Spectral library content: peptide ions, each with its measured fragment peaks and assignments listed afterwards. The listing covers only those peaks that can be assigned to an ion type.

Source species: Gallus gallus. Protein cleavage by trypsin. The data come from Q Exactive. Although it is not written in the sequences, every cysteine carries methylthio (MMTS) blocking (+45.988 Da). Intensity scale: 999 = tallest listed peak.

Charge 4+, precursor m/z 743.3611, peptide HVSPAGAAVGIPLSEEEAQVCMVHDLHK
m/z: 101.071 | I: 92 = immonium Q
m/z: 110.072 | I: 163 = immonium H
m/z: 147.113 | I: 98 = y1
m/z: 211.144 | I: 195 = internal IP
m/z: 237.135 | I: 65 = b2
m/z: 284.163 | I: 112 = internal VSP
m/z: 298.174 | I: 117 = internal PLS
m/z: 310.661 | I: 211 = b7++
m/z: 395.715 | I: 202 = b9++
m/z: 397.257 | I: 85 = y3
m/z: 424.225 | I: 138 = b10++
m/z: 427.222 | I: 85 = internal PLSE
m/z: 512.285 | I: 85 = y4
m/z: 549.279 | I: 167 = b6
m/z: 556.265 | I: 77 = internal PLSEE
m/z: 620.316 | I: 391 = b7
m/z: 649.343 | I: 217 = y5
m/z: 663.358 | I: 73 = a8
m/z: 670.975 | I: 177 = y17+++
m/z: 685.304 | I: 135 = internal PLSEEE
m/z: 691.353 | I: 752 = b8
m/z: 748.404 | I: 93 = y6
m/z: 790.422 | I: 98 = b9
m/z: 847.443 | I: 941 = b10
m/z: 879.443 | I: 95 = y7
m/z: 900.888 | I: 272 = y15++
m/z: 957.432 | I: 81 = y16++
m/z: 960.523 | I: 279 = b11
m/z: 996.950 | I: 188 = y17-H2O++
m/z: 1005.957 | I: 999 = y17++
m/z: 1238.558 | I: 75 = y10-NH3
m/z: 1255.579 | I: 116 = y10
m/z: 1326.611 | I: 130 = y11
Assignment confidence: 0.99

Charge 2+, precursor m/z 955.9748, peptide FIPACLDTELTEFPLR
m/z: 120.081 | I: 887 = immonium F
m/z: 141.103 | I: 488 = internal PA-CO
m/z: 169.099 | I: 877 = internal PA
m/z: 175.119 | I: 312 = y1
m/z: 197.128 | I: 83 = internal LT-H2O
m/z: 215.139 | I: 113 = internal LT
m/z: 233.165 | I: 657 = a2
m/z: 261.160 | I: 154 = b2
m/z: 318.094 | I: 768 = internal PAC
m/z: 368.228 | I: 110 = y3-NH3
m/z: 385.256 | I: 320 = y3
m/z: 431.177 | I: 150 = internal IPAC
m/z: 532.324 | I: 365 = y4
m/z: 546.205 | I: 395 = internal PACLD
m/z: 661.371 | I: 231 = y5
m/z: 762.415 | I: 450 = y6
m/z: 825.897 | I: 498 = y14++
m/z: 875.499 | I: 417 = y7
m/z: 1004.543 | I: 393 = y8
m/z: 1105.592 | I: 811 = y9
m/z: 1220.617 | I: 999 = y10
m/z: 1333.700 | I: 539 = y11
m/z: 1482.698 | I: 768 = y12
m/z: 1553.725 | I: 394 = y13
m/z: 1650.794 | I: 688 = y14
Assignment confidence: 0.99

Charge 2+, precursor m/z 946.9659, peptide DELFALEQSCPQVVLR
m/z: 102.054 | I: 30 = immonium E
m/z: 120.081 | I: 207 = immonium F
m/z: 175.119 | I: 217 = y1
m/z: 185.130 | I: 67 = internal AL
m/z: 191.118 | I: 30 = internal FA-CO
m/z: 217.085 | I: 131 = a2
m/z: 219.111 | I: 142 = internal FA
m/z: 226.120 | I: 61 = internal PQ
m/z: 245.077 | I: 783 = b2
m/z: 288.203 | I: 165 = y2
m/z: 325.186 | I: 51 = internal PQV
m/z: 330.167 | I: 71 = a3
m/z: 332.197 | I: 115 = internal LFA
m/z: 340.150 | I: 48 = b3-H2O
m/z: 358.161 | I: 676 = b3
m/z: 387.275 | I: 220 = y3
m/z: 424.255 | I: 32 = internal PQVV
m/z: 461.237 | I: 50 = internal ELFA
m/z: 477.237 | I: 47 = a4
m/z: 505.233 | I: 220 = b4
m/z: 548.273 | I: 103 = a5
m/z: 558.257 | I: 68 = b5-H2O
m/z: 576.261 | I: 281 = b5
m/z: 689.353 | I: 79 = b6
m/z: 711.448 | I: 464 = y6
m/z: 818.393 | I: 34 = b7
m/z: 860.447 | I: 345 = y7
m/z: 1058.516 | I: 130 = y9-NH3
m/z: 1075.538 | I: 713 = y9
m/z: 1186.565 | I: 137 = y10-H2O
m/z: 1204.582 | I: 999 = y10
m/z: 1300.631 | I: 44 = y11-NH3
m/z: 1317.665 | I: 702 = y11
m/z: 1388.703 | I: 512 = y12
m/z: 1535.767 | I: 141 = y13
Assignment confidence: 0.99

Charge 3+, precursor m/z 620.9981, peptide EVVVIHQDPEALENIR
m/z: 102.055 | I: 234 = a1
m/z: 110.072 | I: 751 = immonium H
m/z: 175.118 | I: 457 = y1
m/z: 201.124 | I: 999 = a2
m/z: 310.175 | I: 174 = b3-H2O
m/z: 402.246 | I: 171 = y3
m/z: 452.227 | I: 334 = b8-NH3++
m/z: 494.235 | I: 179 = internal IHQD
m/z: 509.272 | I: 115 = b9++
m/z: 531.290 | I: 457 = y4
m/z: 644.375 | I: 396 = y5
m/z: 661.329 | I: 356 = y11++
m/z: 715.410 | I: 634 = y6
m/z: 767.400 | I: 110 = y13++
m/z: 816.937 | I: 193 = y14++
m/z: 844.453 | I: 189 = y7
m/z: 902.476 | I: 333 = b8-H2O
m/z: 941.505 | I: 766 = y8
m/z: 1056.531 | I: 240 = y9
m/z: 1184.583 | I: 241 = y10
Assignment confidence: 0.99

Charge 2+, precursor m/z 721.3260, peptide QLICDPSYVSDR
m/z: 136.076 | I: 41 = immonium Y
m/z: 175.119 | I: 269 = y1
m/z: 214.154 | I: 353 = a2
m/z: 224.139 | I: 184 = b2-H2O
m/z: 242.150 | I: 205 = b2
m/z: 338.207 | I: 86 = b3-NH3
m/z: 412.201 | I: 57 = y7++
m/z: 476.246 | I: 48 = y4
m/z: 601.245 | I: 79 = b5-H2O
m/z: 639.307 | I: 53 = y5
m/z: 712.321 | I: 123 = precursor-H2O++
m/z: 726.341 | I: 62 = y6
m/z: 805.376 | I: 63 = y7-H2O
m/z: 823.395 | I: 999 = y7
m/z: 938.416 | I: 93 = y8
m/z: 1087.417 | I: 319 = y9
m/z: 1200.503 | I: 238 = y10
Assignment confidence: 0.99